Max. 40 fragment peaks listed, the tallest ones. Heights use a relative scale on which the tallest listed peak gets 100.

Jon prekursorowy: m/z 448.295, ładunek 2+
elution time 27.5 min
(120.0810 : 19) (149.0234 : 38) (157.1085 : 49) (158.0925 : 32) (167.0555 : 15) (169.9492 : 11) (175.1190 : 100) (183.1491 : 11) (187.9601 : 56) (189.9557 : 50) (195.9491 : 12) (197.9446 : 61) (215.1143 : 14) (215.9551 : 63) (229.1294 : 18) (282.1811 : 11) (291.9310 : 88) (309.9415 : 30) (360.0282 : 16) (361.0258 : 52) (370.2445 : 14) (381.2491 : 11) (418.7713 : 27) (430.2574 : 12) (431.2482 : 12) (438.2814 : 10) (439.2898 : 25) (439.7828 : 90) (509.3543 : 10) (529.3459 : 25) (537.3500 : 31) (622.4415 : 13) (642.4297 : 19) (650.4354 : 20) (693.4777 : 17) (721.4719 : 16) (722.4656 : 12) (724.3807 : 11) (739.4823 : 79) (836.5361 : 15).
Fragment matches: 157.1085 y1-H2O, 158.0925 y1-NH3, 175.1190 y1, 229.1294 y2-NH3, 282.1811 PLA internal, 370.2445 y7²⁺, 381.2491 PLAV internal, 438.2814 b4, 439.2898 p-H2O²⁺, 439.7828 p-NH3²⁺, 509.3543 a5, 529.3459 y5, 537.3500 b5, 622.4415 a6, 642.4297 y6, 650.4354 b6, 693.4777 a7, 721.4719 b7, 739.4823 y7
Putative peptide: RPLAVIAR
Conf.: firm, 99%
Competing matches: none found
PTMs: none
Intensity explained: 49%
Protein: Uncharacterized protein (PTSG_10041, F2UPC1)
Location: 322-329
Protein's organism: Salpingoeca rosetta
Observed mass: 894.575 Da
Order taken from the database: none

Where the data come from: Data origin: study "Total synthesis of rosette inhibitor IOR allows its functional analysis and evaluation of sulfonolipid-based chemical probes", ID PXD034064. The digest was prepared with trypsin.